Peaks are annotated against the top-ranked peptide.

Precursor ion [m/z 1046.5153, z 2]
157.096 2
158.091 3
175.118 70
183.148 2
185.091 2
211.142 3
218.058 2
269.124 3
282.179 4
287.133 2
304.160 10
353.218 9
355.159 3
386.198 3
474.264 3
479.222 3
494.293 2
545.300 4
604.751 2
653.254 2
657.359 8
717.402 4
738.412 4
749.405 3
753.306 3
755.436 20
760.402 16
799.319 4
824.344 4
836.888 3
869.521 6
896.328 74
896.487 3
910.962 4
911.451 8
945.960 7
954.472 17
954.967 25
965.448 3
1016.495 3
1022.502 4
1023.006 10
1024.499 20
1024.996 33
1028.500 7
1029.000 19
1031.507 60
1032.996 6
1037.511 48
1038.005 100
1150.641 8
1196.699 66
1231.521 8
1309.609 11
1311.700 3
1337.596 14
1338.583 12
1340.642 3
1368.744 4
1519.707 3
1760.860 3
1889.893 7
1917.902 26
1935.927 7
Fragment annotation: 157.10 (a(2)), 158.09 (y(1)-NH3), 175.12 (y(1)), 183.15 (IP-CO internal), 185.09 (b(2)), 211.14 (IP internal), 282.18 (PIA internal), 287.13 (y(2)-NH3), 304.16 (y(2)), 353.22 (PIAA internal), 355.16 (b(4)-H2O), 386.20 (y(3)-NH3), 474.26 (y(4)), 545.30 (y(5)), 738.41 (y(7)-NH3), 755.44 (y(7)), 896.33 (b(9)), 910.96 (y(17)²⁺), 945.96 (y(18)-NH3²⁺), 954.47 (y(18)²⁺), 954.97 (y(18)²⁺ M+1), 1037.51 (parent-H2O²⁺), 1038.01 (parent-NH3²⁺), 1196.70 (y(11)), 1337.60 (b(13)), 1917.90 (b(19))
Candidate: SPSTGNSQDLNTIPIAAVER, carrying a sodium ion in place of a proton (+21.982 Da) at an undetermined site [40%]

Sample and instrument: Proteins were subjected to digestion with trypsin. Acquisition was done on Q Exactive.